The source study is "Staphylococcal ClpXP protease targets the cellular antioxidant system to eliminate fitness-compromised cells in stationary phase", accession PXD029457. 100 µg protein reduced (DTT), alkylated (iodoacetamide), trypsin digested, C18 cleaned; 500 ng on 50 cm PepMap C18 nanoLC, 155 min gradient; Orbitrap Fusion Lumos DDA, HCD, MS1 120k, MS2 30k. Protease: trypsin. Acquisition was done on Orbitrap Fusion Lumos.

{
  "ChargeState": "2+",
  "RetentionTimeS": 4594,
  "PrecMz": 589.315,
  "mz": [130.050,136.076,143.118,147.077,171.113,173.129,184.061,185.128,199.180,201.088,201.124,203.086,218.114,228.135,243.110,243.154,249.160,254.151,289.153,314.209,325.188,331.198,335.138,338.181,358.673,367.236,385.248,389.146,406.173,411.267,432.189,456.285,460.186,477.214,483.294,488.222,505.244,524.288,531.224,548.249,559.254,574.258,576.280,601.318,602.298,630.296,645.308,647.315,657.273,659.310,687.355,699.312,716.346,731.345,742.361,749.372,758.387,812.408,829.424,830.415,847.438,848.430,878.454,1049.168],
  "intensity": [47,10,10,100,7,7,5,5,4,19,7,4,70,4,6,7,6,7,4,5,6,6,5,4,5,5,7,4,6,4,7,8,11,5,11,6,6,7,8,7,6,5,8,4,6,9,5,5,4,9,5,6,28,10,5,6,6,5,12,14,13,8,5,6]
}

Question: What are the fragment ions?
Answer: y1-NH3 at 130.05, imm. Y at 136.08, a2 at 143.12, y1 at 147.08, b2 at 171.11, SL-CO internal at 173.13, LA internal at 185.13, y2-NH3 at 201.09, SL internal at 201.12, y2 at 218.11, b3 at 228.14, AGN internal at 243.11, SLL internal at 314.21, y3 at 331.20, GNY internal at 335.14, ASLL internal at 385.25, AGNY internal at 406.17, b5-NH3 at 488.22, b5 at 505.24, b6-NH3 at 559.25, b6 at 576.28, b7-NH3 at 630.30, b7 at 647.32, b8-H2O at 716.35, b9-H2O at 829.42, b9-NH3 at 830.42, b9 at 847.44

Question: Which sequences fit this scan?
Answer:
1) VAGNYAASLLAQ	0.99

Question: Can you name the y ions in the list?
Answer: y1, y2 and y3.

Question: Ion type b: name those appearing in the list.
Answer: b2, b3, b5, b6, b7 and b9.